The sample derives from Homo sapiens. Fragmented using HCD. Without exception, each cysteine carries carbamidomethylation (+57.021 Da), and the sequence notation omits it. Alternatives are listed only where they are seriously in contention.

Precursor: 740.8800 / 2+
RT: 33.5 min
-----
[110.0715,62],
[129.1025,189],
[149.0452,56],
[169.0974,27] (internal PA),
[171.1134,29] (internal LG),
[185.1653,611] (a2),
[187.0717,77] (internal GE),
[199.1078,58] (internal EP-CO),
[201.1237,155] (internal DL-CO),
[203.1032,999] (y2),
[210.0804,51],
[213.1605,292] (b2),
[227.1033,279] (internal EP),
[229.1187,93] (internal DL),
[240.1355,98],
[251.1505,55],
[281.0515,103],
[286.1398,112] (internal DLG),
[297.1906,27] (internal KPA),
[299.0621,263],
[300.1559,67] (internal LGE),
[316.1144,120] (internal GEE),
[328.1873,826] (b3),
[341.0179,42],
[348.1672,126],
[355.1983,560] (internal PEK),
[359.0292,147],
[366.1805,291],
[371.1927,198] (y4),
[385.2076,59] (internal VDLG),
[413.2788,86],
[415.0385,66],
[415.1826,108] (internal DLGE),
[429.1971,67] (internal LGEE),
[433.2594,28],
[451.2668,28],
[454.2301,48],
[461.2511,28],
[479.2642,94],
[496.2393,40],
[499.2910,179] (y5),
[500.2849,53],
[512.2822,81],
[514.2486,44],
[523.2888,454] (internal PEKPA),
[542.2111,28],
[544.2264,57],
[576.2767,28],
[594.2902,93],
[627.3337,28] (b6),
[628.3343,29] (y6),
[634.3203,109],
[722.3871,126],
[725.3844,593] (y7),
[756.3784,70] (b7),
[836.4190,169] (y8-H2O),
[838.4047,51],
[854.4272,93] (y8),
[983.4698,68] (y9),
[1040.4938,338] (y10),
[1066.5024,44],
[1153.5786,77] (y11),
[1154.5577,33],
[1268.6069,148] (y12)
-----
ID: IVDLGEEPEKPAPS (confidence 0.99)
Mods: none | Chemical formula: C65H105N15O24 | Monoisotopic mass: 1479.7457 Da | Bond coverage: 10 of 13